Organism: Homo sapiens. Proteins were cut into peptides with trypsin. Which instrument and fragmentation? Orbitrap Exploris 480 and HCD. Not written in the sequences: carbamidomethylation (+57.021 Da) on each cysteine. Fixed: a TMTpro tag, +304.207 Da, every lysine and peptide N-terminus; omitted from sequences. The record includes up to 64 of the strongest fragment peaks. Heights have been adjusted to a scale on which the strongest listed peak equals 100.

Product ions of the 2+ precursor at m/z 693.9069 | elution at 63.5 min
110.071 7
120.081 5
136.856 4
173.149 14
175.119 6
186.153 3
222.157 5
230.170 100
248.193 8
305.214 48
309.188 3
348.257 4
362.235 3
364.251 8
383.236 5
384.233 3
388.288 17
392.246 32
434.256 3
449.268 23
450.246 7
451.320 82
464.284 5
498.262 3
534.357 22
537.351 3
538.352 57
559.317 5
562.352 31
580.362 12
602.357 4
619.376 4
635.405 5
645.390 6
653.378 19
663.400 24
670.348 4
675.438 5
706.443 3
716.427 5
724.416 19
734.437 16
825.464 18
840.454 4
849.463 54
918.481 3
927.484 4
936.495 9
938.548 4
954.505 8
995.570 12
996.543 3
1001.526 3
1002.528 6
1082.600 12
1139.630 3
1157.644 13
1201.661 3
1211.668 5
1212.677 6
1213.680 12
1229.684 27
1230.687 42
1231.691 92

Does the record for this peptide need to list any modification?
Modifications to report: none.

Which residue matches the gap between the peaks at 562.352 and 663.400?
gap=101.048; residue=threonine (T); residue mass=101.048

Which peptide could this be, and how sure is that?
SGLTADSK
How sure: very high
Close rivals: none close

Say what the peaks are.
305.214  tag ion
364.251  a1
392.246  b1
449.268  b2
451.320  y1
534.357  a3
538.352  y2
562.352  b3
635.405  a4
645.390  b4-18
653.378  y3
663.400  b4
706.443  a5
716.427  b5-18
724.416  y4
734.437  b5
825.464  y5
849.463  b6
918.481  b7-18
936.495  b7
938.548  y6
995.570  y7

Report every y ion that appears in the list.
y1, y2, y3, y4, y5, y6 and y7.

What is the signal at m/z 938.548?
The ion y6 gives the peak at m/z 938.548; it corresponds to the last 6 residues (LTADSK), charge 1+.